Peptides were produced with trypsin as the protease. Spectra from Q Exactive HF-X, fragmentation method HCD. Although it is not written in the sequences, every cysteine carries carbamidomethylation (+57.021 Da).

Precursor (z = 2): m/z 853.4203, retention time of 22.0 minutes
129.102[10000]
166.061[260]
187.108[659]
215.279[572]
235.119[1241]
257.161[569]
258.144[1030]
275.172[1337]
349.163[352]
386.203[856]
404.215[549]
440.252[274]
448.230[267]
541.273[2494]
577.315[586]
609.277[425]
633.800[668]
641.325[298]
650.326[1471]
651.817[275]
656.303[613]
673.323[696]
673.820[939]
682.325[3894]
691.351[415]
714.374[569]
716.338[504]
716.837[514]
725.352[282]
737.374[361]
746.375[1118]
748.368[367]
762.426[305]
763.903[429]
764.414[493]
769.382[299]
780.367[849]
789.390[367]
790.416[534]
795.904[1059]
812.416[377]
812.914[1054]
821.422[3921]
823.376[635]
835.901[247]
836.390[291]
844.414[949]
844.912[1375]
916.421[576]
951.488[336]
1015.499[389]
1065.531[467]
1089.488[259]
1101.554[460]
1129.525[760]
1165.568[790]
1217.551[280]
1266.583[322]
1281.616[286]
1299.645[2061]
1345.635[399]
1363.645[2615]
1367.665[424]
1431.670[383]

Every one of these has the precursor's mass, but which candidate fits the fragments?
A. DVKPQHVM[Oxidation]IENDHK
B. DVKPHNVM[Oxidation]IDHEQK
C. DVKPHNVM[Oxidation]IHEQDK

B fits best. In terms of matched b and y ions, the counts are 9 for A, 23 for B and 16 for C.

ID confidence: 0.99
Assigned peaks: y(2)+ (275.172), y(3)+ (404.215), y(4)+ (541.273), y(5)+ (656.303), y(6)+ (769.382), y(7)+ (916.421), y(8)+ (1015.499), y(9)+ (1129.525), y(10)+ (1266.583), y(10)++ (633.800), y(11)+ (1363.645), y(11)++ (682.325), y(12)++ (746.375), y(13)++ (795.904), b(4)+ (440.252), b(5)+ (577.315), b(6)+ (691.351), b(7)+ (790.416), b(10)+ (1165.568), b(11)++ (651.817), b(12)+ (1431.670), b(12)++ (716.338), b(13)++ (780.367), y(1)-H2O+ (129.102), y(2)-H2O+ (257.161), y(2)-NH3+ (258.144), y(3)-H2O+ (386.203), y(8)-CH4SO+ (951.488), y(9)-CH4SO+ (1065.531), y(11)-CH4SO+ (1299.645), y(11)-H2O+ (1345.635), y(11)-CH4SO++ (650.326), y(11)-H2O++ (673.323), y(11)-NH3++ (673.820), y(12)-CH4SO++ (714.374), y(12)-H2O++ (737.374), y(13)-CH4SO++ (763.903), b(12)-CH4SO+ (1367.665), a(2)+ (187.108), a(7)+ (762.426), p-CH4SO++ (821.422), p-H2O++ (844.414), p-NH3++ (844.912), int. PH (235.119), int. PHN (349.163), int. PHNV (448.230), b(12)++ 13C (716.837)